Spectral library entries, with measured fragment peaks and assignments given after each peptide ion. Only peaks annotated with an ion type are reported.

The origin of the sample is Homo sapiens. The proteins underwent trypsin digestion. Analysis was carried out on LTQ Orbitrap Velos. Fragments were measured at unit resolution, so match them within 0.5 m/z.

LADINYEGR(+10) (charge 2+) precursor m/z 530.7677
185.11,"15" [y1 or b2]
242.15,"14" [y2]
300.17,"31" [b3]
371.28,"29" [y3]
385.26,"29" [a4]
413.25,"16" [b4]
414.22,"6" [b4 isotope]
521.99,"70" [precursor-H2O(2+)]
648.31,"91" [y5]
673.34,"9" [b6-NH3]
690.37,"7" [b6]
761.39,"24" [y6]
819.37,"6" [b7]
876.42,"100" [y7]
877.39,"8" [y7 isotope]
947.45,"14" [y8]
Posterior probability: 99%